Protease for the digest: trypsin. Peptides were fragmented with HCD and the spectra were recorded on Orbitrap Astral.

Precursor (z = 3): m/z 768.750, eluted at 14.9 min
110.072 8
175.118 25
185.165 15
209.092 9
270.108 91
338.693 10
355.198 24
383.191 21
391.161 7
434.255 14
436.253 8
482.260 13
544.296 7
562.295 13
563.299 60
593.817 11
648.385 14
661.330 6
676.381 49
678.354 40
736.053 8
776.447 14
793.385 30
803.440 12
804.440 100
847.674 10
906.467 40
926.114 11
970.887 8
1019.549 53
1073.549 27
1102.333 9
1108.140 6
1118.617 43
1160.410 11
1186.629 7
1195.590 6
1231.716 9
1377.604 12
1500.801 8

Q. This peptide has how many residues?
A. Residues: 17.

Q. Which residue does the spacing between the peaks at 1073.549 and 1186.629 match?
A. Delta = 113.080; match: leucine or isoleucine (L/I) (residue mass 113.084).

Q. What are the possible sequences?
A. [+304.2071]-EEIQPGDIVIIDQFIDR
P(correct): 0.99

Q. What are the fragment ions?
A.
175.118  y1
678.354  y5
793.385  y6
906.467  y7
1019.549  y8
1118.617  y9
1500.801  y13
434.255  b1
563.299  b2
676.381  b3
804.440  b4
1073.549  b7
1186.629  b8
661.330  y5-NH3
648.385  a3
776.447  a4
270.108  internal PGD
383.191  internal PGDI
391.161  internal DQF
482.260  internal PGDIV